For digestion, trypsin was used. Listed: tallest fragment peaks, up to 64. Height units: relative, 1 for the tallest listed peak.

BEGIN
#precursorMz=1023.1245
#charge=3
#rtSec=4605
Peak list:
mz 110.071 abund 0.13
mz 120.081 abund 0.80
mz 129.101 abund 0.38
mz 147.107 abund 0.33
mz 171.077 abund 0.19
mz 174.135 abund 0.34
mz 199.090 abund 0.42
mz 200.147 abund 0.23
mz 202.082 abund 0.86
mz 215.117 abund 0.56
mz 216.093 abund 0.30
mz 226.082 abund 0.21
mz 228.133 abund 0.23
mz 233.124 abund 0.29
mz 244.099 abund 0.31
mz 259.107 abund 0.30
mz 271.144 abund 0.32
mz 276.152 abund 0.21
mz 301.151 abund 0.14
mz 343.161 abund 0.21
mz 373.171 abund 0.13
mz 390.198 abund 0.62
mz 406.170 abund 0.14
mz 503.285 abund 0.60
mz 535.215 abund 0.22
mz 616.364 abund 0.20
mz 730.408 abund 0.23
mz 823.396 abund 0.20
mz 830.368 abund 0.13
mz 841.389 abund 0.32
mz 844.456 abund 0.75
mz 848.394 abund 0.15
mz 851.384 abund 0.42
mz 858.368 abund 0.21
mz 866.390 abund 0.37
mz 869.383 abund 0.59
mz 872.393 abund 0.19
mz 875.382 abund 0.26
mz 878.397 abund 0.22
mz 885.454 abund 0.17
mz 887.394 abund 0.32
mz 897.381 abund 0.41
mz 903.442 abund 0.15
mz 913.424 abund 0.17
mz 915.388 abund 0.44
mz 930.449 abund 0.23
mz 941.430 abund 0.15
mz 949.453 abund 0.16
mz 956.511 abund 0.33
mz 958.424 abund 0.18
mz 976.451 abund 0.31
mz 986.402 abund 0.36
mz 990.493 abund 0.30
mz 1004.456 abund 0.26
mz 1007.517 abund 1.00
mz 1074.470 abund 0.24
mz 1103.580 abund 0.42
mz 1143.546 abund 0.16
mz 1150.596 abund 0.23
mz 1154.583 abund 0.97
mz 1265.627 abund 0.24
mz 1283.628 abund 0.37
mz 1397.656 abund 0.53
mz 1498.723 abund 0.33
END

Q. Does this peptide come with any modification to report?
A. Yep: oxidation on M14.

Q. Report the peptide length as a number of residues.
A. Length: 27 residues.

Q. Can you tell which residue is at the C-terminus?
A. Residue: lysine (K).

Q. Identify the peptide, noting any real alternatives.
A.
1) NSGFEGPWGAASNM[+15.9949]FTNEFYNNLLNEK 99%

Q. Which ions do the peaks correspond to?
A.
1007.517,y8
1154.583,y9
202.082,b2
120.081,F immonium
844.456,y7
390.198,y3
503.285,y4
1397.656,y11
129.101,y1-H2O
1283.628,y10
986.402,b10-NH3
1498.723,y12
990.493,y8-NH3
259.107,b3
875.382,b8
1265.627,y10-H2O
1074.470,b11
228.133,NL internal
730.408,y6
535.215,b5
276.152,y2
823.396,y13²⁺
616.364,y5
406.170,b4
373.171,y3-NH3

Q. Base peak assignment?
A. The identity of the m/z 1007.517 peak is y8: the last 8 residues (YNNLLNEK), charge 1+.

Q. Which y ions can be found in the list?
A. y2, y3, y4, y5, y6, y7, y8, y9, y10, y11, y12 and y13.